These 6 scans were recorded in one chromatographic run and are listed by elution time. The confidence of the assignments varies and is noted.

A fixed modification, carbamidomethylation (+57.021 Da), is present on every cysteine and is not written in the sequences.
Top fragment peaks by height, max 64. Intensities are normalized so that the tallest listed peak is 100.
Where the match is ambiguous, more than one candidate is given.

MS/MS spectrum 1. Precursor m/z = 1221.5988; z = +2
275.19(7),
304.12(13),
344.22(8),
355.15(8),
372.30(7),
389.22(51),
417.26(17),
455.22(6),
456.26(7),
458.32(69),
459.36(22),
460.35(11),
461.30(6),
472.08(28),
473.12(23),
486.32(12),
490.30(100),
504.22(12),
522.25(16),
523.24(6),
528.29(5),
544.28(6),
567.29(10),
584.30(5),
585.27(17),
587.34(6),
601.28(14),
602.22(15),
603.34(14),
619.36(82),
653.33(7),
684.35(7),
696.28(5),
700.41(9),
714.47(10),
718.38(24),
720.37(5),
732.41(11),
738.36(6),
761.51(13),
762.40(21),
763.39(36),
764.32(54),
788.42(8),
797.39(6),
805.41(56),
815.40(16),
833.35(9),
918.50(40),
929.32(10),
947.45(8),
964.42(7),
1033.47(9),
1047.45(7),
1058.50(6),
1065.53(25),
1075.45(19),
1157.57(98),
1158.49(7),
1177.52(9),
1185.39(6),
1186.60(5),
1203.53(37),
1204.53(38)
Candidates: not identified

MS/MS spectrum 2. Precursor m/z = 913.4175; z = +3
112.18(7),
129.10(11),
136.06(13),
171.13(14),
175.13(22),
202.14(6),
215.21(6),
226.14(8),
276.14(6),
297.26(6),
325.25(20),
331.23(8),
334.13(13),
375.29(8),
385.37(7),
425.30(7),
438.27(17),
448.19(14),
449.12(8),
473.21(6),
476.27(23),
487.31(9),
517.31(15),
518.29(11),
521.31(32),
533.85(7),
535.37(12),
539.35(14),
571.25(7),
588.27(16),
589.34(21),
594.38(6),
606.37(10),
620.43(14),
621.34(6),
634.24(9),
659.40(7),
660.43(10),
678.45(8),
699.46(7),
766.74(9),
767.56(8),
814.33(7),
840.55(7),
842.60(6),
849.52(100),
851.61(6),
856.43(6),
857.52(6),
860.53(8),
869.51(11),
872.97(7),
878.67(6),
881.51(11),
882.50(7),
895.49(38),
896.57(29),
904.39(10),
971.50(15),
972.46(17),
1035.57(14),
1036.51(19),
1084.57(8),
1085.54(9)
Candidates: no reliable match

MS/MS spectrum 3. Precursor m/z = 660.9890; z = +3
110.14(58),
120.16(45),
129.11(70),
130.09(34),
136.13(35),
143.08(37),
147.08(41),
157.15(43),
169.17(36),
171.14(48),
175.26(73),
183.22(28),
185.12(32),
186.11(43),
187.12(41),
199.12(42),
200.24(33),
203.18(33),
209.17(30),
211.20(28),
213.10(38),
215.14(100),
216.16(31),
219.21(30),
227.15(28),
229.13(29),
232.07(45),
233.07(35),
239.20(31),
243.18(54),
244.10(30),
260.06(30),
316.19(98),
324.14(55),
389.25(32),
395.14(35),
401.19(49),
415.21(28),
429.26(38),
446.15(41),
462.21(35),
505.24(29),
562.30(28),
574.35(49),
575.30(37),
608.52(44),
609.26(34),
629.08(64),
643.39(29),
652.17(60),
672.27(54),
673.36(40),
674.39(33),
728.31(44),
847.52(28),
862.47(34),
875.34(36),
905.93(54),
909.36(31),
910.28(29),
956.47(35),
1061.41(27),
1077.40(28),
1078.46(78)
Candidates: unknown

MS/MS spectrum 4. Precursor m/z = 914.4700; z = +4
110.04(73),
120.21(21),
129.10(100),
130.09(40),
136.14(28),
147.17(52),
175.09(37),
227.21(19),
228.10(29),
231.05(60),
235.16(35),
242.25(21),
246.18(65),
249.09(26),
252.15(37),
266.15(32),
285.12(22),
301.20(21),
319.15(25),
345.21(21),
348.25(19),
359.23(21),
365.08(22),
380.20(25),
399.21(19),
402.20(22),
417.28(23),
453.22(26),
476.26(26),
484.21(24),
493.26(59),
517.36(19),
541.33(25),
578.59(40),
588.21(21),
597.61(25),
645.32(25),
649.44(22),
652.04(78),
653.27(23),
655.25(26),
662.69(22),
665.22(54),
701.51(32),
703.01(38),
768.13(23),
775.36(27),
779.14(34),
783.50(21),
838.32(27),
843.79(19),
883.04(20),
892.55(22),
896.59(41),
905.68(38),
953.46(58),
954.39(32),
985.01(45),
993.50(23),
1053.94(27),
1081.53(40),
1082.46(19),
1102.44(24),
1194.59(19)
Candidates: unassigned

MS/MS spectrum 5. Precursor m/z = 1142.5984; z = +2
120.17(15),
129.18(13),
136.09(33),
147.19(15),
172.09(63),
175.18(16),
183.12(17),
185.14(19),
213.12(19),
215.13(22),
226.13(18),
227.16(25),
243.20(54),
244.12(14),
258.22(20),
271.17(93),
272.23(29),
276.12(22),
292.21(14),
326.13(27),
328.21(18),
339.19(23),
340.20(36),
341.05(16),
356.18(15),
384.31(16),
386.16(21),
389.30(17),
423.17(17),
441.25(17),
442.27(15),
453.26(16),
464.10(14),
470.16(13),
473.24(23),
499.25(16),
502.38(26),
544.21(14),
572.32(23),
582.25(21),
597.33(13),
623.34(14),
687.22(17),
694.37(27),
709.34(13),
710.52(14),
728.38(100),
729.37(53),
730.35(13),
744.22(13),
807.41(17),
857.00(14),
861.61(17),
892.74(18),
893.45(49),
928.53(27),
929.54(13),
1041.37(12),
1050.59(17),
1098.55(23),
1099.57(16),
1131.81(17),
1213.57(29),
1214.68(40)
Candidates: unassigned

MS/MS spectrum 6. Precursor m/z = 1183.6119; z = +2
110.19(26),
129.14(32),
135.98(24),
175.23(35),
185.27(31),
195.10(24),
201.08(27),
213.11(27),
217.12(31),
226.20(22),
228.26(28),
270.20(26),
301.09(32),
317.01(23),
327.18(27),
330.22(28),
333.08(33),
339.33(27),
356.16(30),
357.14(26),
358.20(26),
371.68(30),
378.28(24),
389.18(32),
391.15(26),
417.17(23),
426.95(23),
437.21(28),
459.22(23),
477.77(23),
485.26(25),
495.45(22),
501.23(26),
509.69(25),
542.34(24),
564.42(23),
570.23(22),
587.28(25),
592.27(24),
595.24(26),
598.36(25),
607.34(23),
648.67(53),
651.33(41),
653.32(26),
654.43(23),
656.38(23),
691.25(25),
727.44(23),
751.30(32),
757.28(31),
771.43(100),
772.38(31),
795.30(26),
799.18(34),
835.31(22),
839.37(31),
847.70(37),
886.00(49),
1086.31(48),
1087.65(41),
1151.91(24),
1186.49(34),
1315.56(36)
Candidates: unidentified

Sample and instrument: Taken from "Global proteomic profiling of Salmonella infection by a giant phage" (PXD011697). Sample origin: Salmonella phage SPN3US. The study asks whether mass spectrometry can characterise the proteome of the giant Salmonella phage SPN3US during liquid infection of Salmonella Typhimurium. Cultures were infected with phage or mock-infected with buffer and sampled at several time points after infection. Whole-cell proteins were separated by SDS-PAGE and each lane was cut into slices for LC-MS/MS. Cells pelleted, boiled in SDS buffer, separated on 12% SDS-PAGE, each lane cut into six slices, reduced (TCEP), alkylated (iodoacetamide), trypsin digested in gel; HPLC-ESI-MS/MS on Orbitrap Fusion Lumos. Sample conditions: material: cells; medium: M9CA medium with glucose. The peptides result from digestion with trypsin. Spectrometer: Orbitrap Fusion Lumos. MS2 resolution: low (0.5 m/z tolerance).